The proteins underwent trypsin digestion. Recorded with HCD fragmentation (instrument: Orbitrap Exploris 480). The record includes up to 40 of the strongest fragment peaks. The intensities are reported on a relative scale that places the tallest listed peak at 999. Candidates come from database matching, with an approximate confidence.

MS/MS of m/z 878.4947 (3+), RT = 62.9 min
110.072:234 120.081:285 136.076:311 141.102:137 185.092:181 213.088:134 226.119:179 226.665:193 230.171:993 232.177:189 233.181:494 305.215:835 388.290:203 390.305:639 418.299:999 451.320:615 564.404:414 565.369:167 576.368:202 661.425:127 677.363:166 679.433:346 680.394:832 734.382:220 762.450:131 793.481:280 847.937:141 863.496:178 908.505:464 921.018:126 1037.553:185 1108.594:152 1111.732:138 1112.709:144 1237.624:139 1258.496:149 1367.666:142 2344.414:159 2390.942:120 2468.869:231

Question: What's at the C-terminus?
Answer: Lysine, written K.

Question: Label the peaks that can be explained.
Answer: 451.32: y1, 564.40: y2, 679.43: y3, 1111.73: y4, 863.50: y10++, 921.02: y11++, 418.30: b1, 565.37: b2, 680.39: b3, 793.48: b4, 908.51: b5, 1037.55: b6, 1108.59: b7, 1237.62: b8, 661.43: y3-H2O, 390.31: a1, 120.08: Imm-F, 305.22: tag ion

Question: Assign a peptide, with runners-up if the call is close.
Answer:
  (tmtpro)-IFDIDEAEEGVK(tmtpro)DLK(tmtpro) | 99%

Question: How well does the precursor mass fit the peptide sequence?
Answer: Theory gives m/z 878.5000; the error is then -6.0 ppm.

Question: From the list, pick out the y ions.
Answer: y1, y2, y3, y4, y10 and y11.

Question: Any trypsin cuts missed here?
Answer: The peptide has 1, after K12.

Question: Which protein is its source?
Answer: Eukaryotic translation initiation factor 2 subunit 2 (EIF2S2, P20042), residues 88 to 102.